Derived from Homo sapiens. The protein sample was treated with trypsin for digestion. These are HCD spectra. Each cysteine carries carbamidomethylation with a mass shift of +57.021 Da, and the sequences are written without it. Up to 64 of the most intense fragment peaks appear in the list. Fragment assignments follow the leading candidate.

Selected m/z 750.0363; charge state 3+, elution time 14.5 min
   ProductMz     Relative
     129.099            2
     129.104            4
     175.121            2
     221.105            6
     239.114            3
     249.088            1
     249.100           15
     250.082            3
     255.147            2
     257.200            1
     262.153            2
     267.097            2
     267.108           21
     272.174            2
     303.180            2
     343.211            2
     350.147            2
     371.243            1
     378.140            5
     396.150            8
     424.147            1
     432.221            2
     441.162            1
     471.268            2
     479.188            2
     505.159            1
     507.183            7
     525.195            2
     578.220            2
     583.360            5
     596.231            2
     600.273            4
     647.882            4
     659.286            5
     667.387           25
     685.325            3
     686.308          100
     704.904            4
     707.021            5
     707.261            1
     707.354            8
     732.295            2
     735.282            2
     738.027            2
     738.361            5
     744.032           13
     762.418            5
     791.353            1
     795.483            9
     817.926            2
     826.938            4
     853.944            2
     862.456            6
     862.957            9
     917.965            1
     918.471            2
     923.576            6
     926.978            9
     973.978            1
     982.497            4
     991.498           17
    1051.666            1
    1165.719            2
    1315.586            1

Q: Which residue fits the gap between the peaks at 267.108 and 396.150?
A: Between the peaks lies a gap of 129.042, matching glutamate (E), for which the residue mass is 129.043.

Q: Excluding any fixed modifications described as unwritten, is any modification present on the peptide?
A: Yes (deamidation on N7).

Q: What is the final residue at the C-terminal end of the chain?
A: Arginine [R].

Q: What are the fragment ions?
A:
175.121 y(1)
239.114 a(2)
249.100 b(2)-H2O
255.147 y(2)-NH3
267.108 b(2)
272.174 y(2)
343.211 y(3)
371.243 int GGKK
378.140 b(3)-H2O
396.150 b(3)
471.268 y(4)
507.183 b(4)-H2O
525.195 b(4)
578.220 b(5)-H2O
583.360 y(11)^2
596.231 b(5)
647.882 y(12)^2
667.387 y(6)
704.904 y(13)^2
707.021 y(19)^3
707.261 b(6)-H2O
707.354 y(19)^3 13C
744.032 parent-H2O^3
762.418 y(14)^2
791.353 b(14)^2
795.483 y(7)
817.926 y(15)-H2O^2
826.938 y(15)^2
853.944 y(16)-NH3^2
862.456 y(16)^2
862.957 y(16)^2 13C
917.965 y(17)-H2O^2
918.471 y(17)-NH3^2
923.576 y(8)
926.978 y(17)^2
982.497 y(18)-H2O^2
991.498 y(18)^2
1051.666 y(9)
1165.719 y(11)

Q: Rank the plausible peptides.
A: EHEEAEN(deam)NEGGKKKPVQAPR (90%) or EHEEAENN(deam)EGGKKKPVQAPR (10%)
Localization is not certain.